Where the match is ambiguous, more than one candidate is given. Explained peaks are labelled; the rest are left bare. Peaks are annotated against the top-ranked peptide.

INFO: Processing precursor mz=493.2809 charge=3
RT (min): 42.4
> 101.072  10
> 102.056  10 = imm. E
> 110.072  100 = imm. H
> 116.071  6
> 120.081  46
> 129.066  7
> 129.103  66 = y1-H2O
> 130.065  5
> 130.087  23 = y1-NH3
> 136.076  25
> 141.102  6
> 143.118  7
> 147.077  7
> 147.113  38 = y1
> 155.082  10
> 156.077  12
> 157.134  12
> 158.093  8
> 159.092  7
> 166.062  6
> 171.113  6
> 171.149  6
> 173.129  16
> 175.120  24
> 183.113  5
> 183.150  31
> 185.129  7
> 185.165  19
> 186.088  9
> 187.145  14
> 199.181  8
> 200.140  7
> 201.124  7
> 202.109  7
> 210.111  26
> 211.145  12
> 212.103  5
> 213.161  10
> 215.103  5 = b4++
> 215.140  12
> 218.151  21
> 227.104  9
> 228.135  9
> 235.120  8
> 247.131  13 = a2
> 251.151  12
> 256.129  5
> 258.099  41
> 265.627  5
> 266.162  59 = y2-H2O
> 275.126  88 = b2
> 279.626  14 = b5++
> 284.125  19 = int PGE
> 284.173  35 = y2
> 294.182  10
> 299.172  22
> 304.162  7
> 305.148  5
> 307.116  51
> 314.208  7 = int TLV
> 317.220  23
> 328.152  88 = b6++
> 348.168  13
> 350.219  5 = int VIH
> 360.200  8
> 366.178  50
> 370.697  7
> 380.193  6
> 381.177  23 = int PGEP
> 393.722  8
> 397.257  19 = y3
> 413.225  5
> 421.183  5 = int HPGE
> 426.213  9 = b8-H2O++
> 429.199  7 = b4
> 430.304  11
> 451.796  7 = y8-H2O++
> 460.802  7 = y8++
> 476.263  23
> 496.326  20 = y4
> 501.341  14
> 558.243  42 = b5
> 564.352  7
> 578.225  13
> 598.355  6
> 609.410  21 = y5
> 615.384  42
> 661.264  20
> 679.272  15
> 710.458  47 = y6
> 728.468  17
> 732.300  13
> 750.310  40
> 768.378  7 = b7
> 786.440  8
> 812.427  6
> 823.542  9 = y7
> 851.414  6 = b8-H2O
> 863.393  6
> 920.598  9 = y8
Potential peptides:
1) HHPGEPLTLVIHK [confident]
Formula: C68H108N20O17 | Calculated mass: 1476.8201 Da | Precursor mass error: +0.5 ppm | Share of listed intensity explained: 45% | Cleavages seen: 10 of 12 | Residues the ladder does not order: P3-G4
Another precursor seems to contribute: KSC(+57.02)SDTALNAIVAK (3+), giving y2 218.151, y3 317.220, y4 430.304, y5 501.341, b5 578.225, y6 615.384, b6 679.272, y7 728.468, b7 750.310, b8 863.393

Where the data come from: Source species: Homo sapiens. Conditions of this sample: material: bladder tissue; method: LC-MS/MS, Q Exactive HF. Digested with trypsin. Ion dissociation was performed by HCD.